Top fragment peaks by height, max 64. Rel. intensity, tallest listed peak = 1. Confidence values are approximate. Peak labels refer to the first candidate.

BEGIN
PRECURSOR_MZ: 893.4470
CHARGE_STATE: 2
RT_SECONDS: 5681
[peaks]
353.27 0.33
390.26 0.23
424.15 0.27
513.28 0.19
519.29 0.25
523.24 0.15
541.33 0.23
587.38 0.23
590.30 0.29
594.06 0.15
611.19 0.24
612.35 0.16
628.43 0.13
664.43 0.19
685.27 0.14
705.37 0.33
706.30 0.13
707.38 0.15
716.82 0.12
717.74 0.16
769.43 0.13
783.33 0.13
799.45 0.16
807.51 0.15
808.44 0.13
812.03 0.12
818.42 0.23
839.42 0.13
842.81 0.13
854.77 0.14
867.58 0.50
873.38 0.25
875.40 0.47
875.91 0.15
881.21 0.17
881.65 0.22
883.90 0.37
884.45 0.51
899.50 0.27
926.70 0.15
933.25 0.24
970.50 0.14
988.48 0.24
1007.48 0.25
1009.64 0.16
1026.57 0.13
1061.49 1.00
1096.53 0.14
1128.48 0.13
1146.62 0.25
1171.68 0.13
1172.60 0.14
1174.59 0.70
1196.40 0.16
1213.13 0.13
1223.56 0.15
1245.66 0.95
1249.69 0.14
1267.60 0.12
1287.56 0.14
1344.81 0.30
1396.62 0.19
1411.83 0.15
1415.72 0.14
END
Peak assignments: 353.27 (b3-H2O), 390.26 (y3), 424.15 (b4-H2O), 513.28 (a5), 519.29 (y4), 523.24 (b5-H2O), 541.33 (b5), 590.30 (y5), 612.35 (b6), 705.37 (y6), 706.30 (y6 isotope), 707.38 (b7-H2O), 818.42 (y7), 884.45 (parent-H2O++), 1061.49 (y9), 1174.59 (y10), 1245.66 (y11), 1249.69 (b12-H2O), 1267.60 (b12), 1344.81 (y12), 1396.62 (b13), 1415.72 (y13)
Likeliest peptide: EQLAVALQDLDAESQR, 0.99
Mods: none
Molecular formula: C74H124N22O29
Precursor error: -6.2 ppm
Bond coverage: 10 of 15
Protein: Peptidylprolyl isomerase (AB1Y20_016805, A0AB34IAT0)
Protein positions: 54-69
Organism: Prymnesium parvum
Stretches of unproven order: E1-L3, Q8-D9, S14-R16

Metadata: The sample was obtained from Prymnesium parvum. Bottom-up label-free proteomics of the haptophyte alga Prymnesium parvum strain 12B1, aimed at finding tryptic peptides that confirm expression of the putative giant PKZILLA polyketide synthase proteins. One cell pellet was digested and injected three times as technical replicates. Conditions of this sample: strain: 12B1; material: lyophilized cell pellet; extract: tryptic peptides (urea/SDS lysate). Digestion enzyme: trypsin. Note that the data were acquired on Orbitrap Fusion with CID fragmentation. Low-resolution MS/MS; allow 0.5 m/z on fragment masses.